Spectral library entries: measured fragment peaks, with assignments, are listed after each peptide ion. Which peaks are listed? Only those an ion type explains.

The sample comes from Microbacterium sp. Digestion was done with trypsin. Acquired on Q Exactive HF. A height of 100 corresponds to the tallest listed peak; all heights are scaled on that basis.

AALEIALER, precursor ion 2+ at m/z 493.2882
86.097	100	immonium L/I
102.056	1	immonium E
112.088	1	immonium R-17
115.087	21	a2
143.082	22	b2
157.134	11	int. AL-28
158.093	1	y1-17
175.119	17	y1
185.129	9	int. AL
215.140	16	int. LE-28
243.135	24	int. LE
256.166	13	b3
287.136	2	y2-17
304.162	5	y2
314.173	4	int. ALE
356.220	1	int. LEI
357.215	1	a4
385.209	8	b4
417.249	6	y3
471.258	1	y4-17
488.284	35	y4
601.368	44	y5
712.402	2	y6-18
730.411	33	y6
843.497	12	y7
914.537	2	y8
Estimated confidence: 99%

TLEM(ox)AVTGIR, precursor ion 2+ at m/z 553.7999
84.045	6	immonium E-18
86.097	46	immonium L/I
102.055	5	immonium E
143.118	12	int. AV-28
158.092	3	y1-17
171.113	3	int. AV
175.120	17	y1
187.144	100	a2
197.128	4	b2-18
215.140	26	b2
345.224	10	y3
446.271	23	y4
545.341	14	y5
616.382	25	y6
699.418	15	y7-64
763.415	6	y7
828.461	23	y8-64
892.457	15	y8
Estimated confidence: 99%

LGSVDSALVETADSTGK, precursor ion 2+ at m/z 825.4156
129.102	7	y1-18
130.086	5	y1-17
145.061	6	int. GS
171.112	32	b2
187.108	19	y2-17
204.134	16	y2
240.135	45	b3-18
258.144	48	b3
274.102	8	int. DSA
302.132	17	int. SVD
305.182	17	y3
329.218	19	a4
339.202	24	b4-18
357.215	6	b4
359.155	10	int. GSVD
392.215	26	y4
454.234	6	b5-18
472.238	9	b5
507.242	20	y5
578.278	26	y6
612.299	19	b7-18
630.312	9	b7
679.324	34	y7
725.378	8	b8-18
790.358	16	y8-18
808.367	76	y8
907.437	100	y9
1020.521	74	y10
1091.559	40	y11
1178.595	56	y12
1275.604	7	y13-18
1293.610	86	y13
1392.686	6	y14
Estimated confidence: 99%

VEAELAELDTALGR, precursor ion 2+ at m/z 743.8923
143.118	3	int. LG-28
171.113	5	int. LG
173.092	5	int. TA
175.119	35	y1
183.076	4	int. EA-18
185.129	4	int. LA
201.088	36	int. EA
201.123	55	a2
215.139	4	int. EL-28
217.082	3	int. DT
229.118	90	b2
232.141	16	y2
243.134	8	int. EL
272.161	3	a3
300.155	36	b3
312.118	4	int. EAE-18
314.172	26	int. AEL
330.129	16	int. EAE
345.224	8	y3
385.211	3	int. AELA
411.190	3	b4-18
416.259	8	y4
429.197	15	b4
443.214	8	int. EAEL
517.309	38	y5
542.281	8	b5
613.318	3	b6
632.336	34	y6
856.450	3	y8-18
874.465	65	y8
945.499	100	y9
1058.586	56	y10
1169.614	3	y11-18
1187.623	21	y11
1258.664	46	y12
Estimated confidence: 99%

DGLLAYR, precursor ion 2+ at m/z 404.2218
86.097	100	immonium L/I
88.040	3	a1
136.076	3	immonium Y
173.057	5	b2
175.119	16	y1
286.140	9	b3
321.155	4	y2-17
338.180	4	y2
409.219	23	y3
522.306	50	y4
Estimated confidence: 99%